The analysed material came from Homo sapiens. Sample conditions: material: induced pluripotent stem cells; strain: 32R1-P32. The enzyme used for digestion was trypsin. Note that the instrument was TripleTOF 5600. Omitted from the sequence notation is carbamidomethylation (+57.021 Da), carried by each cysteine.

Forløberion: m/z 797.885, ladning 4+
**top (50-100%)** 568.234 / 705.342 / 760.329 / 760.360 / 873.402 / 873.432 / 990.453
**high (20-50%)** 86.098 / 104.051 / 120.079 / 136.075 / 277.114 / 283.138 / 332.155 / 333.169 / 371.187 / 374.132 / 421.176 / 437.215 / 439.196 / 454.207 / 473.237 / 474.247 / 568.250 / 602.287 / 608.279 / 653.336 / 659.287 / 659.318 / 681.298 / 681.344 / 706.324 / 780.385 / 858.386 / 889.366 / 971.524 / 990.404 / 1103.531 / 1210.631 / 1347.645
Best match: (ac)-AMESTATAAVAAELVSADKIEDVPAPSTSADK
Est. probability: 0.60
Next best: none
Assignments: {"86.098": "immonium L/I", "104.051": "immonium M", "333.169": "y3", "371.187": "int. VAAE", "374.132": "b3", "437.215": "y9^2", "608.279": "y6", "705.342": "y7", "873.432": "y9"}